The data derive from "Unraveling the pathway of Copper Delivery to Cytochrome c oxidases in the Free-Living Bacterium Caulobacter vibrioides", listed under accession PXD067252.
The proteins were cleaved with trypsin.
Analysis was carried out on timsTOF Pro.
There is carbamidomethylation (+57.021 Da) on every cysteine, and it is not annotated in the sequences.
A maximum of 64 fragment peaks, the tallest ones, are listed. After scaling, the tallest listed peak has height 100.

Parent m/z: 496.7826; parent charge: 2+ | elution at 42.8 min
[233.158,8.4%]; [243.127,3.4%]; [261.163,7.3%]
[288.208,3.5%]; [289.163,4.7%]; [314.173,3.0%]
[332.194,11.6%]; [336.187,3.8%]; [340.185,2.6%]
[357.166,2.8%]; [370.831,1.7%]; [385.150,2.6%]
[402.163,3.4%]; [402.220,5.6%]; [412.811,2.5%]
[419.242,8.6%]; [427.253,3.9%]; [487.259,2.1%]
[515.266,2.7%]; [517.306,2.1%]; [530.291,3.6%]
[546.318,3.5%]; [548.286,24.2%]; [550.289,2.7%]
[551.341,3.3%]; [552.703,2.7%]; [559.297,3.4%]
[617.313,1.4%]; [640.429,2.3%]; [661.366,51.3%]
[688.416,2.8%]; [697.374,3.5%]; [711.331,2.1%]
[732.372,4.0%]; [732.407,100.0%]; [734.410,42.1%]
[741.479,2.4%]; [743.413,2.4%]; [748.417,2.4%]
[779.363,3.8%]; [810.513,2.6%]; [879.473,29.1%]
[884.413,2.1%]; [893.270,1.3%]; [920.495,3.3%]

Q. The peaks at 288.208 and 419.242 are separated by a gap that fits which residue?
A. The distance between the peaks is 131.034, which fits the residue mass of methionine (M), 131.040.

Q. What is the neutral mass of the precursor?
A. Using (m/z − 1.00728) × 2, the mass is 991.551 Da.

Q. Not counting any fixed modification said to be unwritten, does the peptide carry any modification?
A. None to report.

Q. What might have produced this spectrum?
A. {"LFALEMLR": "near certain"}

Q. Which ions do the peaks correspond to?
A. 261.163 [b2] | 288.208 [y2] | 314.173 [int ALE] | 332.194 [b3] | 402.220 [y3-NH3] | 419.242 [y3] | 487.259 [int LEML] | 548.286 [y4] | 661.366 [y5] | 732.407 [y6] | 879.473 [y7]

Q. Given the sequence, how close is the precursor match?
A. By calculation the m/z is 496.7835, which means an error of -1.8 ppm.

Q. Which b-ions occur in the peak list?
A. b2 and b3.

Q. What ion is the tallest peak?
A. m/z 732.407: y6, the last 6 residues (ALEMLR), charge 1+.

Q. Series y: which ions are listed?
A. y2, y3, y4, y5, y6 and y7.